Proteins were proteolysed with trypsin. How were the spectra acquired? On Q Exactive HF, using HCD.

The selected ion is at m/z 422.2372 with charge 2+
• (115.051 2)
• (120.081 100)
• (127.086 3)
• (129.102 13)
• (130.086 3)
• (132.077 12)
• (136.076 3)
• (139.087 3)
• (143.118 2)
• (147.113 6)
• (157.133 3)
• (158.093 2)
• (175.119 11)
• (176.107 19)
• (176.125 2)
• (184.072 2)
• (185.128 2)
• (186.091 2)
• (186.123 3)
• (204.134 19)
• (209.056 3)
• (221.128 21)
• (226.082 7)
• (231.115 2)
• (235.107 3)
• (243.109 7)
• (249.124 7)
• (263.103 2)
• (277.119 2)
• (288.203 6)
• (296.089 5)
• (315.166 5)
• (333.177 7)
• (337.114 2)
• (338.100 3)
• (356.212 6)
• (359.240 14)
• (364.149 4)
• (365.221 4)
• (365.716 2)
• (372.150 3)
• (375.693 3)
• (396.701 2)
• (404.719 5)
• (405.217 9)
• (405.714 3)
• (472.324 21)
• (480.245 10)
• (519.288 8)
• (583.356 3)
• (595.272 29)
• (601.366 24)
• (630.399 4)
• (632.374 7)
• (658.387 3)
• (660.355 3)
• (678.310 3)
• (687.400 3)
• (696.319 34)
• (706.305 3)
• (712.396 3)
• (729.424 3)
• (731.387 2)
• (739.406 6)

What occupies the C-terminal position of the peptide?
It is arginine (R).

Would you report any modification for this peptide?
The answer is no.

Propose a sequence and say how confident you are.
{"NQELALR": "very high, 99%"}

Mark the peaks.
175.119 → y1
288.203 → y2
359.240 → y3
472.324 → y4
601.366 → y5
729.424 → y6
243.109 → b2
372.150 → b3
158.093 → y1-NH3
583.356 → y5-H2O
712.396 → y6-NH3
356.212 → y6-H2O^2+
226.082 → b2-NH3
176.125 → y1 isotope
Likely interfering peptide: FTDFEGK, charge 2, m/z 422.20; its peaks: y1 147.113, y2 204.134, b2 249.124, y3 333.177, b3 364.149, y4 480.245, y5 595.272, y6 696.319